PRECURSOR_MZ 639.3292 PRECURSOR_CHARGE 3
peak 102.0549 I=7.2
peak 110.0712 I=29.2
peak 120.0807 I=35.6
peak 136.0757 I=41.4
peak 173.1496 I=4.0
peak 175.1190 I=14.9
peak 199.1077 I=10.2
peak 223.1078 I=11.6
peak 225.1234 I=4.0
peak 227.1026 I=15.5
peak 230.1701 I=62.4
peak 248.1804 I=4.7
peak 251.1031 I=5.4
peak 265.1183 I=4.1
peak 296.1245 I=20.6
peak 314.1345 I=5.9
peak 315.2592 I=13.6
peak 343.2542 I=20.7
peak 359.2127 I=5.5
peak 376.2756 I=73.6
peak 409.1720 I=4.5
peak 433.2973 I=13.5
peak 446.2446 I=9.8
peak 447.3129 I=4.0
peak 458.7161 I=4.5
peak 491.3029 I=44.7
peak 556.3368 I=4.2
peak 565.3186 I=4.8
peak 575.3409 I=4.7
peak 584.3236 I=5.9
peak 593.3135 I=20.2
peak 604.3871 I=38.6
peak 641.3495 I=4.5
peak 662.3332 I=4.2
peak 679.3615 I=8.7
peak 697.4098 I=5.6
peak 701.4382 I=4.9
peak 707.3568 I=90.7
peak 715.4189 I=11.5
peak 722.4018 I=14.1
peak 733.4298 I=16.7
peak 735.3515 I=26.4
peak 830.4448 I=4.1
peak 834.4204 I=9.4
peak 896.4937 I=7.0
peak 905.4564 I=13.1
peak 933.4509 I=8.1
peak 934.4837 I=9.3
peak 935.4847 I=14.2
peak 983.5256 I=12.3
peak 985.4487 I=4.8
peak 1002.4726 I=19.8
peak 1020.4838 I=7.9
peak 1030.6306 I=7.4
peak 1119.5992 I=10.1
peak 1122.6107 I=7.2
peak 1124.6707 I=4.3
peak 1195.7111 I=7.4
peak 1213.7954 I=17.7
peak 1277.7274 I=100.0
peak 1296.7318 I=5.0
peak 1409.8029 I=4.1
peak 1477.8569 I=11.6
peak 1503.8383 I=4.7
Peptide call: [+229.1629]-ESFNPESYELDK[+229.1629] - 99%
Mods: a TMT 6/10/11-plex tag on the N-terminus and a TMT 6/10/11-plex tag on K12 | Calculated monoisotopic mass: 1914.9617 Da | Bond coverage: 10 of 11 | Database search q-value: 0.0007 | Precursor neutral mass: 1914.966 Da | Order not shown by the fragments: P5-E6
Annotation:
- b4, 707.3568
- y1, 376.2756
- intact tag, 230.1701
- y2, 491.3029
- imm Y, 136.0757
- y3, 604.3871
- imm F, 120.0807
- int(PES-H2O), 296.1245
- b3, 593.3135
- b7-H2O, 1002.4726
- y4, 733.4298
- int(PE), 227.1026
- a6, 905.4564
- y6, 983.5256
- int(SY-CO), 223.1078
- y4-H2O, 715.4189
- int(PE-CO), 199.1077
- b2, 446.2446
- a4, 679.3615
- b6, 933.4509
- b7, 1020.4838
- imm E, 102.0549
- y5, 896.4937
- int(PES), 314.1345
- b1, 359.2127
- int(SY), 251.1031
- a3, 565.3186
- y9++, 662.3332

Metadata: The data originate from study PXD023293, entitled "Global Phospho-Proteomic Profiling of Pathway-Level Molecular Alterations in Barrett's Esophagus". Sample species: Homo sapiens. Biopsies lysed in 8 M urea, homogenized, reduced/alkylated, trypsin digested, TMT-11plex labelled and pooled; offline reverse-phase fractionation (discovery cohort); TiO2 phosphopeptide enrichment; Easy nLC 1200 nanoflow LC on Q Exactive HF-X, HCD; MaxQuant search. Sample conditions: material: esophageal biopsy; multiplexed: Barrett's esophagus, paired adjacent normal and non-Barrett's control biopsies. Digestion was done with trypsin. Source instrument: Q Exactive HF-X. Processing: isotope clusters collapsed and converted to charge 1; other peaks left as measured.